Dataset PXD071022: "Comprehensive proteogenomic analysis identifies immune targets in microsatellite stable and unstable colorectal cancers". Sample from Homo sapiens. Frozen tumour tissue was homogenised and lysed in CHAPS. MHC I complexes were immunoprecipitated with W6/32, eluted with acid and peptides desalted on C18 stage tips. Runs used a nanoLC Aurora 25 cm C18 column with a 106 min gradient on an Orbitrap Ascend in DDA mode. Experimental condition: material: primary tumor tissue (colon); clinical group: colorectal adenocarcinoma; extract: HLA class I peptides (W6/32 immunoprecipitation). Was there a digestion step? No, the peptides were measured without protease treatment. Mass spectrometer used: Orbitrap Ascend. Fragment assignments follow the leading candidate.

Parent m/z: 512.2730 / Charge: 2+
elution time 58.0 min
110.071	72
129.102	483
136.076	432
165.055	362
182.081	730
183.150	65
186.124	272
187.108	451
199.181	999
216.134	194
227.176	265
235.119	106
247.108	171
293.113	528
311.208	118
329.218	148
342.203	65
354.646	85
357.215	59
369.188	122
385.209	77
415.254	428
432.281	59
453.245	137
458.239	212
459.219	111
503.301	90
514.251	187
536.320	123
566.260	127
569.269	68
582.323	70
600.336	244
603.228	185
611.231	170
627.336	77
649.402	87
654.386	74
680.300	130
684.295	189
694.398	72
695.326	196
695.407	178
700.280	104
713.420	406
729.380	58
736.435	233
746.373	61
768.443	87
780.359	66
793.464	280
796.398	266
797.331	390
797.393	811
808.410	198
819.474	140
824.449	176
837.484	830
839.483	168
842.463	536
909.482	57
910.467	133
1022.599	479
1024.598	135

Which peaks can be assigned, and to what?
y1 182.081, y6 695.326, y7 808.410, b2 216.134, b3 329.218, b6 600.336, b7 713.420, b7(2+) 357.215, b8 842.463, y2-H2O 293.113, b3-H2O 311.208, b6-H2O 582.323, b7-H2O 695.407, b8-H2O 824.449, internal-LPSS 385.209, internal-PSSIE 514.251, imm. Y 136.076

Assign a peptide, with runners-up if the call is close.
1) SKLPSSIEY: 99%

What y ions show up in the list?
y1, y6 and y7.

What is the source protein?
Ubiquitin-protein ligase E3C (UBE3C, Q15386), residues 217 to 225.

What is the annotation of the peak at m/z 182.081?
m/z 182.081: y1, the last residue (Y), charge 1+.